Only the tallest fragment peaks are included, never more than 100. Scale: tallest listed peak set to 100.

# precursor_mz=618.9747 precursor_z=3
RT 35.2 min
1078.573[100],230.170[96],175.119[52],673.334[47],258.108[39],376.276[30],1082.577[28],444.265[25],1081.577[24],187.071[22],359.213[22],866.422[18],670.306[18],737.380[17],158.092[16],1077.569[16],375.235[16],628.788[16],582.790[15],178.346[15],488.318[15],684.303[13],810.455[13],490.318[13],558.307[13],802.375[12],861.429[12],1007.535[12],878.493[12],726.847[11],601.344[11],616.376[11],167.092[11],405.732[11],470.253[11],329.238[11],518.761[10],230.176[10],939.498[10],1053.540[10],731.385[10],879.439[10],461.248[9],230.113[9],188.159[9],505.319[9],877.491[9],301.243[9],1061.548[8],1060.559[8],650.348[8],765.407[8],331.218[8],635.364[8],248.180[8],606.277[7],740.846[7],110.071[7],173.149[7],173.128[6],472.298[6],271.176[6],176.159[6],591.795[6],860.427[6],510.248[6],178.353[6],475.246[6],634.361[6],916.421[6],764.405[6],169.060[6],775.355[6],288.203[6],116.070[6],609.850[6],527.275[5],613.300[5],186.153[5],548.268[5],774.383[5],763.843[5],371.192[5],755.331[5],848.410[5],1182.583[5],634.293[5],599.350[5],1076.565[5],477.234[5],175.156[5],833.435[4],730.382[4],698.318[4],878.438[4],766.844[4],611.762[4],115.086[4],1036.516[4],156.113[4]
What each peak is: y1 +R = 175.119; y2 +L = 288.203; y3 +S = 375.235; y4 +L = 488.318; y5 +Q = 616.376; y6 +H[+57.0215] = 810.455; y6++ = 405.732; y7 +E = 939.498; y7++ = 470.253; y8 +N = 1053.540; y8++ = 527.275; y9 +E = 1182.583; y9++ = 591.795; y12++ +DND = 763.843; b1 +[+229.1629]-V = 329.238; b2 +D = 444.265; b3 +N = 558.307; b4 +D = 673.334; b5 +E = 802.375; b6 +N = 916.421; b9++ +EH[+57.0215]Q = 684.303; b10++ +L = 740.846; y1-NH3 = 158.092; y2-NH3 = 271.176; y5-NH3 = 599.350; y7-H2O++ = 461.248; y8-NH3 = 1036.516; y8-NH3++ = 518.761; y9-H2O++ = 582.790; y12-NH3++ = 755.331; b8-NH3++ = 611.762; b11-H2O++ = 775.355; a1 = 301.243; a5 = 774.383; precursor-NH3+++ = 613.300; Imm-H = 110.071; cleaved tag = 230.170
Peptide call: [+229.1629]-VDNDENEH[+57.0215]QLSLR
Match confidence: very likely
PTMs: a TMT 6/10/11-plex tag on the N-terminus and carbamidomethylation on H8; Formula: C73[13C]4H124N23[15N]O29; Calculated monoisotopic mass: 1853.9071 Da; Mass error: -2.6 ppm; Share of listed intensity explained: 41%; Bond coverage: 12 of 12; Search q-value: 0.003; Measured neutral mass: 1853.902 Da; Stretches of unproven order: none

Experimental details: Species listed for the study: Homo sapiens and Mus musculus. Sample details: material: patient-derived xenograft tumor; clinical group: ER-positive breast cancer; fraction: 05. Digestion protease: trypsin. Recorded with HCD fragmentation (instrument: LTQ Orbitrap).